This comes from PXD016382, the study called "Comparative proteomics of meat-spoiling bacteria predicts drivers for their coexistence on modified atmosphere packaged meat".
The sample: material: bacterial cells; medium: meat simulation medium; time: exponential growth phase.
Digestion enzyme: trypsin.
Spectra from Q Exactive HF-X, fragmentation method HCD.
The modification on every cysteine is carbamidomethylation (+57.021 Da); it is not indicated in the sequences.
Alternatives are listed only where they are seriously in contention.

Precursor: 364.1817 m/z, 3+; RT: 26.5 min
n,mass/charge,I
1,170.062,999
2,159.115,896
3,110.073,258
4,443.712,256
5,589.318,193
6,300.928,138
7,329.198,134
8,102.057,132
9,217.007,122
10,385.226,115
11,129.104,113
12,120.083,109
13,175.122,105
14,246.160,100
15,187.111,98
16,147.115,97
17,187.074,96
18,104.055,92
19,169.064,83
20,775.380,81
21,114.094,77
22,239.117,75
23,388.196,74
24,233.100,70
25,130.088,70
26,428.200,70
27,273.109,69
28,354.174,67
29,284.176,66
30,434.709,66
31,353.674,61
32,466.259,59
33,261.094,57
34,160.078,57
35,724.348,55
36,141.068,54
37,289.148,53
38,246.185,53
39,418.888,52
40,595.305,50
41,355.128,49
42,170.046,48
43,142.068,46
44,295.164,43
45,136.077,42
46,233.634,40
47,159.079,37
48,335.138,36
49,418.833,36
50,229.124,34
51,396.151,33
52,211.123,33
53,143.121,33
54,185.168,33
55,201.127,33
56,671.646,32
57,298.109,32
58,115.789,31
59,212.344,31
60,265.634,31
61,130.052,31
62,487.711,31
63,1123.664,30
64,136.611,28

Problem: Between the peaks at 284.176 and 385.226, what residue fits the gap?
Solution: The difference is 101.050, which corresponds to threonine (T), residue mass 101.048.

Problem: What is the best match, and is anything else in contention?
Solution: SVEGEGFTHK
Estimated confidence: near certain, 99%

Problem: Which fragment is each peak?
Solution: {"147.115": "y1", "284.176": "y2", "385.226": "y3", "589.318": "y5", "295.164": "y5^2", "775.380": "y7", "388.196": "y7^2", "187.111": "b2", "129.104": "y1-H2O", "130.088": "y1-NH3", "443.712": "y8-H2O^2", "159.115": "a2", "102.057": "Imm-E", "110.073": "Imm-H", "120.083": "Imm-F"}

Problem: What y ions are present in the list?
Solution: y1, y2, y3, y5 and y7.

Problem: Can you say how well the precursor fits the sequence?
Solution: theoretical_mz=364.1770; error=+13.0 ppm.